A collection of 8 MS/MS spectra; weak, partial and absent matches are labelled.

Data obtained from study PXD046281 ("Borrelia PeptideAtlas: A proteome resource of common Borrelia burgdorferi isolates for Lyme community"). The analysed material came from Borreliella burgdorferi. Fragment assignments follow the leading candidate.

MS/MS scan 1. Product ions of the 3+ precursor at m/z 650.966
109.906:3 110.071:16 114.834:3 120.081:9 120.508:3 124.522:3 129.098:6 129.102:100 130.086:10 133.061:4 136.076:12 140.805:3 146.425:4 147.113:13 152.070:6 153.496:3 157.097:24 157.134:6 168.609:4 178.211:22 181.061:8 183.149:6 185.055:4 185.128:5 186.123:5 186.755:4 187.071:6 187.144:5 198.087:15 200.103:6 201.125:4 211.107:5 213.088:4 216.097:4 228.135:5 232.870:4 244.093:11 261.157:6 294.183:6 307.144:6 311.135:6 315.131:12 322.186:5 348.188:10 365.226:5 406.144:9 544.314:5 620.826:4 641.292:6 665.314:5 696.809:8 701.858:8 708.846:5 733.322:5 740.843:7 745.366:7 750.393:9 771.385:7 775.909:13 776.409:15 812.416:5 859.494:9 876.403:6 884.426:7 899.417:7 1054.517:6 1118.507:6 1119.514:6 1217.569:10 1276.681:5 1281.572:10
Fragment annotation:
immonium H 110.071
y1-H2O 129.102
y1-NH3 130.086
immonium Y 136.076
y1 147.113
y2 261.157
y3 348.188
y5-CH4SO 544.314
y10++ 641.292
y11-NH3++ 696.809
y12-CH4SO++ 708.846
y12++ 740.843
y6 745.366
y7-CH4SO 812.416
y7 876.403
y9-CH4SO 1054.517
y9 1118.507
y9 iso1 1119.514
y10-CH4SO 1217.569
y10 1281.572
Peptide matches:
* (ac)-IADQAQYNQMHM(ox)LSNK via the M+1 peak: highly likely
Explained intensity: 43%
Bonds covered: 8 of 15

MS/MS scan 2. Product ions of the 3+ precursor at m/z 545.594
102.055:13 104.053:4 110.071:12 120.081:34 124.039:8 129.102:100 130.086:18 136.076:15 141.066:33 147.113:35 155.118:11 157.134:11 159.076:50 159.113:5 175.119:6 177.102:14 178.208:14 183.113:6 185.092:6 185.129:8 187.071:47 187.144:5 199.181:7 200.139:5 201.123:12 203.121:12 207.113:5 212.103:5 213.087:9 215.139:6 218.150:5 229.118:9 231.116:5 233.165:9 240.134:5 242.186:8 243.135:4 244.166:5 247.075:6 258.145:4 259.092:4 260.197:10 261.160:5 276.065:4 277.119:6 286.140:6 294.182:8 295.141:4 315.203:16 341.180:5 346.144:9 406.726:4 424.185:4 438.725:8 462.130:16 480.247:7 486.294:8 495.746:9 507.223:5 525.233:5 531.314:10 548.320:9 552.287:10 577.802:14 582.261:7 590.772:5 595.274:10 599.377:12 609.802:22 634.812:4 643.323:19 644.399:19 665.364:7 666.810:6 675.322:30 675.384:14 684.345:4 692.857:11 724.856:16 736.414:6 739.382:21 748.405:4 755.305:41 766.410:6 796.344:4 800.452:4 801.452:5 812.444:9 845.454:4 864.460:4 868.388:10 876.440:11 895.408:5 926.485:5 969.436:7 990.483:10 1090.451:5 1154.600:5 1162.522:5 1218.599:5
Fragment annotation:
immonium E 102.055
immonium M 104.053
immonium H 110.071
immonium F 120.081
y1-H2O 129.102
y1-NH3 130.086
y1 147.113
a2 159.076
b2 187.071
y2-H2O 242.186
a3 258.145
y2 260.197
b3 286.140
internal VMD 346.144
y7-CH4SO++ 406.726
y7++ 438.725
y8++ 495.746
y9++ 552.287
y10-CH4SO++ 577.802
y10++ 609.802
y11-CH4SO++ 643.323
y11-NH3++ 666.810
y11++ 675.322
y6-CH4SO 675.384
y12-CH4SO++ 692.857
y12++ 724.856
y6 739.382
y7-CH4SO 812.444
y7 876.440
y8-CH4SO 926.485
y8 990.483
y10-CH4SO 1154.600
y10 1218.599
Peptide matches:
* GEVMDLNHGQM(ox)FLK: almost certain
Explained intensity: 51%
Bonds covered: 9 of 13

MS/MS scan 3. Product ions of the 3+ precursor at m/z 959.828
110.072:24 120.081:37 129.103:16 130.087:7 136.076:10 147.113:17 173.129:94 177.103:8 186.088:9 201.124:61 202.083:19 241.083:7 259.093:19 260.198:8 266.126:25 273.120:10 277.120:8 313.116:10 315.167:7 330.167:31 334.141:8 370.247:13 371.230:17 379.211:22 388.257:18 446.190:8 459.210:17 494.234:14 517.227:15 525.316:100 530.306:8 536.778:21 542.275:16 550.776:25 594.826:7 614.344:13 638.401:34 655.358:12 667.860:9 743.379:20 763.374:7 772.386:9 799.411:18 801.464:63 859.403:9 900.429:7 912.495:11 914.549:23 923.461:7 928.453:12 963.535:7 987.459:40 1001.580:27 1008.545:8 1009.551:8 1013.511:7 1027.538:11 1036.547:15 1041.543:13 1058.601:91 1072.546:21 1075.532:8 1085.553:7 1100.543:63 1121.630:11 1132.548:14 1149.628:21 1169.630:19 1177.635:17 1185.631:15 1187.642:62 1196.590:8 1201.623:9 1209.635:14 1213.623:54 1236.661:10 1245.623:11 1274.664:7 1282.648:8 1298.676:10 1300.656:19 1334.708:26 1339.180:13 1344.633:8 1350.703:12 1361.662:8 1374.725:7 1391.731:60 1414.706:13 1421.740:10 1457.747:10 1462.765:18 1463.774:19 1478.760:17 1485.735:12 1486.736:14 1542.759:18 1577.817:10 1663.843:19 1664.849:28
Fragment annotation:
immonium H 110.072
immonium F 120.081
y1-H2O 129.103
y1-NH3 130.087
immonium Y 136.076
y1 147.113
a2 173.129
internal NA 186.088
b2 201.124
internal SN 202.083
internal EE-H2O 241.083
internal EE 259.093
y2 260.198
internal HQ 266.126
internal SNA 273.120
internal FE 277.120
internal ISN 315.167
b3 330.167
internal GFE 334.141
y3-H2O 370.247
y3-NH3 371.230
internal IHQ 379.211
y3 388.257
b4 459.210
b8++ 494.234
y4 525.316
internal YIHQ 542.275
b9++ 550.776
y5 638.401
y11++ 667.860
b13++ 743.379
b14-NH3++ 763.374
y6 801.464
b7 859.403
y7 914.549
b8-CH4SO 923.461
b8 987.459
y8 1001.580
b9-CH4SO 1036.547
y9 1058.601
a9 1072.546
b9 1100.543
b10-CH4SO 1149.628
y10-H2O 1169.630
y21-CH4SO++ 1177.635
a10 1185.631
y10 1187.642
b10-NH3 1196.590
y21++ 1209.635
b10 1213.623
b11-CH4SO 1236.661
b11-H2O 1282.648
b11 1300.656
y11 1334.708
b12-CH4SO 1350.703
y12 1391.731
b12 1414.706
b13-CH4SO 1421.740
a13 1457.747
y13 1462.765
y13 iso1 1463.774
b14-CH4SO 1478.760
b13 1485.735
b13 iso1 1486.736
b14 1542.759
y15 1663.843
y15 iso1 1664.849
Peptide matches:
* SLEEPM(ox)RQIISNAGFEGSIYIHQIK via the M+1 peak: almost certain
Explained intensity: 83%
Bonds covered: 21 of 24

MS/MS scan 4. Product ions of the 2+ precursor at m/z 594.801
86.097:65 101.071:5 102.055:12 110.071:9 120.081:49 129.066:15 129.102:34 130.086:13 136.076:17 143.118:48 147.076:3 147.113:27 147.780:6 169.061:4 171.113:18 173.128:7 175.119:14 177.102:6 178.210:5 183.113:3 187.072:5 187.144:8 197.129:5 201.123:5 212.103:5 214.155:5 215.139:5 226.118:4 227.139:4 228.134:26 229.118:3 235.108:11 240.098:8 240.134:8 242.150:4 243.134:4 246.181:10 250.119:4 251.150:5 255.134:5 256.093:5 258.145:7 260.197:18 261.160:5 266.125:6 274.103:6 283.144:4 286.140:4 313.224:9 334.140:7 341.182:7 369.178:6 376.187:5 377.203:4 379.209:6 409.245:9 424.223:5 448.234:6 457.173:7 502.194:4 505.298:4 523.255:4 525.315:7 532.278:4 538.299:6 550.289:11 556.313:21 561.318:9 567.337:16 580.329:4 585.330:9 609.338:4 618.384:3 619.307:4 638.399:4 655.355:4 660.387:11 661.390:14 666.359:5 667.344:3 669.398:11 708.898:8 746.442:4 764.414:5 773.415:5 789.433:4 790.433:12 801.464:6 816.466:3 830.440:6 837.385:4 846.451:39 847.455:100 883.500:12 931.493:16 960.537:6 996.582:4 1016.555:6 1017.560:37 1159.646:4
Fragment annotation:
immonium L/I 86.097
immonium Q 101.071
a1 102.055
immonium F 120.081
y1-H2O 129.102
y1-NH3 130.086
immonium Y 136.076
y1 147.113
b2-H2O 240.098
y2 246.181
internal N(deam)FI 376.187
y3 409.245
internal IFY 424.223
b4-H2O 502.194
internal N(deam)FIF 523.255
y4-H2O 538.299
y4 556.313
y5 669.398
y6 816.466
y7 931.493
Peptide matches:
* EQN(deam)FIFYVK: almost certain
Explained intensity: 31%
Bonds covered: 7 of 8

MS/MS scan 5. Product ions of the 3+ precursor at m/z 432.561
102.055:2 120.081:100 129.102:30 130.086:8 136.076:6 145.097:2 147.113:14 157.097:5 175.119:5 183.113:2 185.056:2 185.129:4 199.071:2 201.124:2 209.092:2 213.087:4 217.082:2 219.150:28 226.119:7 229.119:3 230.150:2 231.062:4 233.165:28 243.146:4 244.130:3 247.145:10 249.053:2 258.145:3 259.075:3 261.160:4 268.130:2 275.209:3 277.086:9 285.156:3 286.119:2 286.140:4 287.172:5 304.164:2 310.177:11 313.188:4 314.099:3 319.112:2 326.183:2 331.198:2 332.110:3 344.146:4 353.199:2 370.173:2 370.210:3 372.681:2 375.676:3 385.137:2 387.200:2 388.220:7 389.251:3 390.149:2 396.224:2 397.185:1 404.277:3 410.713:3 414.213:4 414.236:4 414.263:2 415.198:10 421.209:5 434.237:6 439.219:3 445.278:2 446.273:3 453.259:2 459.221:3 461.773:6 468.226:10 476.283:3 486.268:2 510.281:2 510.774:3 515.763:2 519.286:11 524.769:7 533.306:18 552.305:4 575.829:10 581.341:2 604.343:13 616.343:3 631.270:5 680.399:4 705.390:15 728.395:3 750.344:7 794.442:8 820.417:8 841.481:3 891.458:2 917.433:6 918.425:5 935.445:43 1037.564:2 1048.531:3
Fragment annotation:
immonium F 120.081
y1-H2O 129.102
y1-NH3 130.086
y1 147.113
internal DT-H2O 199.071
internal LN(deam)-CO 201.124
internal DT 217.082
a2 219.150
internal LN(deam) 229.119
internal N(deam)D 231.062
internal FL-CO 233.165
internal NK 243.146
b2 247.145
internal FL 261.160
y2 275.209
internal N(deam)DT-H2O 314.099
internal N(deam)DT 332.110
internal LN(deam)D 344.146
y7++ 353.199
internal GSNK 387.200
y3 389.251
y8++ 410.713
y9-H2O++ 459.221
y9++ 468.226
y4 476.283
y10-H2O++ 515.763
y10++ 524.769
y5 533.306
y6 604.343
y7 705.390
y8 820.417
y9-H2O 917.433
y9-NH3 918.425
y9 935.445
y10 1048.531
Peptide matches:
* VFLN(deam)DTAGSNKK via the M+1 peak: almost certain
Explained intensity: 62%
Bonds covered: 10 of 11

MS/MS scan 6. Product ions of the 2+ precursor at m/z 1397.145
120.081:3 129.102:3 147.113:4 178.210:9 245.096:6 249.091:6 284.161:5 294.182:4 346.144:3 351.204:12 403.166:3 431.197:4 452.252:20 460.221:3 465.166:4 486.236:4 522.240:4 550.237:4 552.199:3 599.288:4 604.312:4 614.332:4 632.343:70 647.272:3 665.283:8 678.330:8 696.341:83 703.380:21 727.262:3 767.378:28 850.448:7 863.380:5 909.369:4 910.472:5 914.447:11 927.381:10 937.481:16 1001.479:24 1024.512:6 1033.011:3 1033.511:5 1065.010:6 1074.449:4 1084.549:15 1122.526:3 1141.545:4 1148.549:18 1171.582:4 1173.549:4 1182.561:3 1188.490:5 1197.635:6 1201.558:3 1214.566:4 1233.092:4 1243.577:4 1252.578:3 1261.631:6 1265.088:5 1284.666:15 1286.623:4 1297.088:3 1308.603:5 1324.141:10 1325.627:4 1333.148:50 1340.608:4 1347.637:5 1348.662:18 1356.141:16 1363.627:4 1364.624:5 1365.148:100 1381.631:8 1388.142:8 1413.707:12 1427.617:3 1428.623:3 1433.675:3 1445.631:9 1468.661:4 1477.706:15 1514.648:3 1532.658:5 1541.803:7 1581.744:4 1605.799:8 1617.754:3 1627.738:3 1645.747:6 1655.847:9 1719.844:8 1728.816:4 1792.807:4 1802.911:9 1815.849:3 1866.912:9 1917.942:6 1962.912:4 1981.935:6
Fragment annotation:
immonium F 120.081
y1-H2O 129.102
y1 147.113
internal PM(ox) 245.096
internal TM(ox) 249.091
b3-H2O 284.161
y2 294.182
internal PM(ox)T 346.144
y3 351.204
internal PM(ox)TG 403.166
b4-H2O 431.197
y4 452.252
internal TM(ox)TD 465.166
internal PM(ox)TGF 550.237
y5 599.288
y6-CH4SO 632.343
b6-H2O 647.272
b6 665.283
y6-H2O 678.330
y6 696.341
y7-CH4SO 703.380
y7 767.378
y8-CH4SO 850.448
b8-CH4SO 863.380
b8-H2O 909.369
y8 914.447
b8 927.381
y9-CH4SO 937.481
y9 1001.479
y18-CH4SO++ 1033.011
y18-CH4SO++ iso1 1033.511
y18++ 1065.010
b9 1074.449
y10-CH4SO 1084.549
y19++ 1122.526
y10 1148.549
b10 1188.490
y11-CH4SO 1197.635
b11-CH4SO 1252.578
y11 1261.631
y22-CH4SO++ 1265.088
y12-CH4SO 1284.666
y22++ 1297.088
y23-CH4SO++ 1308.603
y23++ 1340.608
y12 1348.662
p-CH4SO++ 1365.148
b12-CH4SO 1381.631
p-H2O++ 1388.142
y13-CH4SO 1413.707
b12-H2O 1427.617
b12-H2O iso1 1428.623
b12 1445.631
b13-CH4SO 1468.661
y13 1477.706
b13-H2O 1514.648
b13 1532.658
y14-CH4SO 1541.803
b14-CH4SO 1581.744
y14 1605.799
a14 1617.754
b14-H2O 1627.738
b14 1645.747
y15-CH4SO 1655.847
y15 1719.844
b15-CH4SO 1728.816
b15 1792.807
y16-CH4SO 1802.911
b16-CH4SO 1815.849
y16 1866.912
y17-CH4SO 1917.942
b17-CH4SO 1962.912
y17 1981.935
Peptide matches:
* ISTM(ox)TDFDFNKESLFSFAPM(ox)TGFK: almost certain
Explained intensity: 81%
Bonds covered: 21 of 23

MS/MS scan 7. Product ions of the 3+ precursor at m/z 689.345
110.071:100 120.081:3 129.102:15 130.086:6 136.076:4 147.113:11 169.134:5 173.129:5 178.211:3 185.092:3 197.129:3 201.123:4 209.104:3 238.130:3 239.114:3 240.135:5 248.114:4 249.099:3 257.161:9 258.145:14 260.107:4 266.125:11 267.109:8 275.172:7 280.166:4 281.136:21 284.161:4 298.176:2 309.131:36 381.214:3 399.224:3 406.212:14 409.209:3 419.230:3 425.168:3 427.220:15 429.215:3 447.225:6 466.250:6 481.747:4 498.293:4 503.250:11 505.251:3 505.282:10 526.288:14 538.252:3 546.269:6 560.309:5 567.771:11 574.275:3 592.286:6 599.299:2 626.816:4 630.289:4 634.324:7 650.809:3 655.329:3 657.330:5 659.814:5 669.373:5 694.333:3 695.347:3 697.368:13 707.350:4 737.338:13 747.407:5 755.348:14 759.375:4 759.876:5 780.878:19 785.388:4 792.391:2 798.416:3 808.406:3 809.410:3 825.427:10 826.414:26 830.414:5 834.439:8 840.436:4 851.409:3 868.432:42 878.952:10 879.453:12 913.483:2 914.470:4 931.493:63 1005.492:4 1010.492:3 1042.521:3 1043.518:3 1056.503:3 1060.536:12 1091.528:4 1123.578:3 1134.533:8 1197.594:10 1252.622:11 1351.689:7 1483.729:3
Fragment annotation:
immonium H 110.071
y1-H2O 129.102
y1-NH3 130.086
immonium Y 136.076
y1 147.113
y2-H2O 257.161
y2-NH3 258.145
y2 275.172
internal PSI-H2O 280.166
internal PVS 284.161
internal PSI 298.176
y3 406.212
y7-NH3++ 409.209
internal EPSI 427.220
internal PVSY 447.225
y8++ 466.250
y4 505.282
internal PSIEV 526.288
internal PVSYL 560.309
y10++ 599.299
y5 634.324
internal PSIEVM 657.330
internal PVSYLH 697.368
y6 747.407
y7 834.439
y15++ 878.952
y15++ iso1 879.453
y8-H2O 913.483
y8-NH3 914.470
y8 931.493
y9-H2O 1042.521
y9-NH3 1043.518
y9 1060.536
y10 1197.594
Peptide matches:
* (ac)-GAHPVSYLHEPSIEVMQK via the M+2 peak: almost certain
Explained intensity: 49%
Bonds covered: 11 of 17

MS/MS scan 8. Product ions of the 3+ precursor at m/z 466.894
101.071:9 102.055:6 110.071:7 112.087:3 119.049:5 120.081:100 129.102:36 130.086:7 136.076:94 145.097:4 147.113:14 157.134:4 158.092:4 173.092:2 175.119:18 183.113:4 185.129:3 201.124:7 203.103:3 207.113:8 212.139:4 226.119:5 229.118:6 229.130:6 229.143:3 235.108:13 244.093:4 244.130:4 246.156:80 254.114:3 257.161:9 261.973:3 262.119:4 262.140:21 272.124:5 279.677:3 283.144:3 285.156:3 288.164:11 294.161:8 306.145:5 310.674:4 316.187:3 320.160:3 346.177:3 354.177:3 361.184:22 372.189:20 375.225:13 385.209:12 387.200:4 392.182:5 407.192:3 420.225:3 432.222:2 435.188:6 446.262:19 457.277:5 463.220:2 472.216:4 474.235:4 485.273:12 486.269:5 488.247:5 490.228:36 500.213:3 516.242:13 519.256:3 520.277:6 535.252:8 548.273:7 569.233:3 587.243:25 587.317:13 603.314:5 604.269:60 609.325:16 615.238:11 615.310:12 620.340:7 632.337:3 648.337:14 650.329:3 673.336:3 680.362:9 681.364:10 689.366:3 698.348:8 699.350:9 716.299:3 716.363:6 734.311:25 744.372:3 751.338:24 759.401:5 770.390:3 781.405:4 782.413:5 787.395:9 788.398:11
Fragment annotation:
immonium Q 101.071
y1-H2O 129.102
y1-NH3 130.086
immonium Y 136.076
y1 147.113
b2-H2O 226.119
b2 244.130
y2 262.140
b3-H2O 354.177
b3 372.189
a4 457.277
b4 485.273
b4 iso1 486.269
a5 620.340
b5 648.337
y6 751.338
Peptide matches:
* KN(deam)QLYM(ox)NLDN(deam)K: more likely than not
* KNQ(deam)LYM(ox)NLDN(deam)K: less likely